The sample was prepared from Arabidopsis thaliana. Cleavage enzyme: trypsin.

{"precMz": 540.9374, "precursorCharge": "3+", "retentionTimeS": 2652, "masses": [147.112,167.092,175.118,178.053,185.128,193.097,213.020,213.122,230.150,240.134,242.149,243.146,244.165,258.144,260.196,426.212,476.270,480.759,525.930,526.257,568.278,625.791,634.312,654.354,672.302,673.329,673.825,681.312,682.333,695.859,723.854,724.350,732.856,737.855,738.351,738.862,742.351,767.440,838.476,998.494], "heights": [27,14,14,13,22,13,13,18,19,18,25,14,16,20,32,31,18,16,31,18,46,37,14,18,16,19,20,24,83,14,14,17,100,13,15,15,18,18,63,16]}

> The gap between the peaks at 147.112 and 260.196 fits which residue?
Taking the difference yields 113.084, in agreement with leucine or isoleucine (L/I), residue mass 113.084.

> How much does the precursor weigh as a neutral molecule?
Take the m/z, subtract 1.00728, multiply what remains by 3, and you get 1619.790 Da.

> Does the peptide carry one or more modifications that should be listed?
Yes (carbamidomethylation on the N-terminus).

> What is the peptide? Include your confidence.
#1 (+57.02)-VTLDHNGDHVSELK, probability 85%

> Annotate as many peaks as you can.
147.112 → y1+
230.150 → a2+
240.134 → b2-H2O+
258.144 → b2+
260.196 → y2+
476.270 → y4+
568.278 → y10++
625.791 → y11++
672.302 → b12-H2O++
673.329 → y12-H2O++
673.825 → y12-NH3++
681.312 → b12++
682.333 → y12++
723.854 → y13-H2O++
724.350 → y13-NH3++
732.856 → y13++
737.855 → b13++
738.351 → b13++ 13C
998.494 → y9+

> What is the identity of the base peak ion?
The annotation at m/z 732.856 is y13++, which stands for the last 13 residues (TLDHNGDHVSELK), charge 2+.

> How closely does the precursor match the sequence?
The m/z should be 540.9374 in theory, so the error is 0.0 ppm.

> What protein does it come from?
Spliceosome-associated protein 130 A (SAP130A, P0DKL4), residues 309 to 322; number of other genes with the same peptide: 2.